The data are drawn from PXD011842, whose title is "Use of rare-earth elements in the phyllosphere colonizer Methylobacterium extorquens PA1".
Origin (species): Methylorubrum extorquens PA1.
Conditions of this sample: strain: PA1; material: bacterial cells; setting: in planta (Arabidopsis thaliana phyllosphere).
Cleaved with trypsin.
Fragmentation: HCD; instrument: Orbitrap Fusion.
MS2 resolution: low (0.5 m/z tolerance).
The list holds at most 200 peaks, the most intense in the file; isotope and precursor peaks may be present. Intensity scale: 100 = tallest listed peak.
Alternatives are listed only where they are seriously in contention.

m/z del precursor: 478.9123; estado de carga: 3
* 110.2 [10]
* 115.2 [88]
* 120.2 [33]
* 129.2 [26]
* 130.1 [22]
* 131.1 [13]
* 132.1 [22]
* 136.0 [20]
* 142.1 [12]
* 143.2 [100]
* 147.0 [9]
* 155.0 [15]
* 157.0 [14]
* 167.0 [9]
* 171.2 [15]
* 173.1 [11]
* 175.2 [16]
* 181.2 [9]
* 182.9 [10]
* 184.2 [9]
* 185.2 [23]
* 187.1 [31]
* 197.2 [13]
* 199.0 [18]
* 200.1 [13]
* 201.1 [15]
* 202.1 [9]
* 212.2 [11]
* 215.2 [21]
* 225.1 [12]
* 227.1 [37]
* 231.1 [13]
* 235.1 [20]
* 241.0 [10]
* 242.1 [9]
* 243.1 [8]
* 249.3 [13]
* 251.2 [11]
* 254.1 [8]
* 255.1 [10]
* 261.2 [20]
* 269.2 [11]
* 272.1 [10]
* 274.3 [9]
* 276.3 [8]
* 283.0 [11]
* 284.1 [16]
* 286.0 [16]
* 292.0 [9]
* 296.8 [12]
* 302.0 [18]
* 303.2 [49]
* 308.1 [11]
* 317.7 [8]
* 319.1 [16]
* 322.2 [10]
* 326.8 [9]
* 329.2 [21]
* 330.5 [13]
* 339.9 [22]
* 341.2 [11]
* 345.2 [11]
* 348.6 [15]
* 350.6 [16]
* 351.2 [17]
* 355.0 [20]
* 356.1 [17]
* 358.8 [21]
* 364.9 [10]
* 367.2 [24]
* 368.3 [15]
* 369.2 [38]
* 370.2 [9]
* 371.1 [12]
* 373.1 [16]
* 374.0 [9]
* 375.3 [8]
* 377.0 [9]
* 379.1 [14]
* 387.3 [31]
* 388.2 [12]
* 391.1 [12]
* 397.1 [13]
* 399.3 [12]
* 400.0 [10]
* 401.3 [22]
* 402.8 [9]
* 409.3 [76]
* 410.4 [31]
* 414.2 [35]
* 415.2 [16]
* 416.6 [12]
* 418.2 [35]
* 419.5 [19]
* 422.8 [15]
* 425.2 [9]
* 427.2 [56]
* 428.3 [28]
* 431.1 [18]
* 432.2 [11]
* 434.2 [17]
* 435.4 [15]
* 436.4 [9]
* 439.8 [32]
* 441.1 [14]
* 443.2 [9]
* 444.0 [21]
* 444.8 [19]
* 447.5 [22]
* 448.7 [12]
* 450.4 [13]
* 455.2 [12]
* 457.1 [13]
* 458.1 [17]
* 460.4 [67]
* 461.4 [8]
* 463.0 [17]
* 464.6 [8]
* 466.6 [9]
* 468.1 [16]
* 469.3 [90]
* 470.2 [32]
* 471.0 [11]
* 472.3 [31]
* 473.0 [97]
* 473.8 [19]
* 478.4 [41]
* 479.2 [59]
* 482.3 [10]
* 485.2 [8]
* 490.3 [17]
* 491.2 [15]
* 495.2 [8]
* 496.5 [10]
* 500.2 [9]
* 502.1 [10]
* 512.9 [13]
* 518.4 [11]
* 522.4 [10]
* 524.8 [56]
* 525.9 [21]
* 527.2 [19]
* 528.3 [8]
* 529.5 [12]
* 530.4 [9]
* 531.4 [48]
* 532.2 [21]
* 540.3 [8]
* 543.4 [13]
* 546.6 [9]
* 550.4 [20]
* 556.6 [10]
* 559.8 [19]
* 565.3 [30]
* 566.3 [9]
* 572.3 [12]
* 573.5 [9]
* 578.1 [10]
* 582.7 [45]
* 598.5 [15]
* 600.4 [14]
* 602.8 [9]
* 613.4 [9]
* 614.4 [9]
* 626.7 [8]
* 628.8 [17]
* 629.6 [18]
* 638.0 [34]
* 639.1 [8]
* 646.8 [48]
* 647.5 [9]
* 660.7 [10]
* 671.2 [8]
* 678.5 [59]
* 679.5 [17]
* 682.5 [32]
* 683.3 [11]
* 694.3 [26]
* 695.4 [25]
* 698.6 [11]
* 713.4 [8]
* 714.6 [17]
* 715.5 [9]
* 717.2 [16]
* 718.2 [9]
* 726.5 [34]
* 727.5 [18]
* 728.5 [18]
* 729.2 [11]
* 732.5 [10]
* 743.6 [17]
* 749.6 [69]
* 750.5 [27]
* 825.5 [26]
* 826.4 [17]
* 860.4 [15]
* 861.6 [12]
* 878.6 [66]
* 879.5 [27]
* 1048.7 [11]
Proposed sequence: AAEDGIEAFLDRK (high)
Modifications: none
Chemical formula: C62H99N17O22
Calculated monoisotopic mass: 1433.7151 Da
Mass error: +0.0 ppm
Explained intensity: 25%
Cleavages seen: 11 of 12
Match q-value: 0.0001
Protein: Enoyl-CoA hydratase domain-containing protein 3, mitochondrial (Mchl_4900, B7KSJ7)
Protein's organism: Methylorubrum extorquens
Measured neutral mass: 1433.715 Da
Ion assignments:
115.2,a2
120.2,F immonium
143.2,b2
303.2,y2
387.3,b4
418.2,y3
439.8,y7++
473.0,p-H2O+++
496.5,y8++
524.8,y9++
531.4,y4
532.2,y4 13C
582.7,y10++
646.8,y11++
678.5,y5
679.5,y5 13C
682.5,y12++
749.6,y6
750.5,y6 13C
878.6,y7
879.5,y7 13C
1048.7,y9